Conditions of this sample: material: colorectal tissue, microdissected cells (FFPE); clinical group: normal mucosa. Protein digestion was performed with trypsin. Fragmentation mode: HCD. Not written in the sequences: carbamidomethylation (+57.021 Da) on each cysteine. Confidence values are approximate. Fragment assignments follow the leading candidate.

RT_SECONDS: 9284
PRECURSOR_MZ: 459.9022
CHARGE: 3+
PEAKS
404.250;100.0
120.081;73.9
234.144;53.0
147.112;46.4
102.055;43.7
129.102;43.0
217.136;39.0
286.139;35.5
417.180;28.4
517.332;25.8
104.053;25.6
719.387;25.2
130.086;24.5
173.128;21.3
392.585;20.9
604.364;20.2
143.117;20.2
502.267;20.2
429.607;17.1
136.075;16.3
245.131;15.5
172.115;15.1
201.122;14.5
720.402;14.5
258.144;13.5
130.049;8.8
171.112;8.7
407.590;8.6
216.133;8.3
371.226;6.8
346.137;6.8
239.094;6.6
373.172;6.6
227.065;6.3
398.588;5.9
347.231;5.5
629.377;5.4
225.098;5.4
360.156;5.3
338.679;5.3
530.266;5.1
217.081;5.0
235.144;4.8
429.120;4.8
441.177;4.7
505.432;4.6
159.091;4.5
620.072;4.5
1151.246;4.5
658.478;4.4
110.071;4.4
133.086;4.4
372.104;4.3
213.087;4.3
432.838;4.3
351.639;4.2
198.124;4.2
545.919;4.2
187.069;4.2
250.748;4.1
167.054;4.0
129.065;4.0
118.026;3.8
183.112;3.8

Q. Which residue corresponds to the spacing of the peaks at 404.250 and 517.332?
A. It works out to 113.082, which fits leucine or isoleucine (L/I) (residue mass 113.084).

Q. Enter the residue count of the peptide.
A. It has 13 residues.

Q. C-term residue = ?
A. K, that is, lysine.

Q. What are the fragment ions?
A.
y4 404.250
y2 234.144
y1 147.112
imm. E 102.055
y1-H2O 129.102
a2 217.136
int LN(deam)G 286.139
b4 417.180
y5 517.332
imm. M 104.053
y7 719.387
y1-NH3 130.086
int SI-CO 173.128
y6 604.364
int GL-CO 143.117
a5 502.267
b2 245.131
int SI 201.122
int SIG 258.144
int GL 171.112
y2-H2O 216.133
int SIGL 371.226
int DSIG 373.172
y3 347.231
b3 360.156
b5 530.266
int SI-H2O 183.112

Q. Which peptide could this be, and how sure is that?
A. MLN(deam)GLEDSIGLSK
Assignment confidence: 99%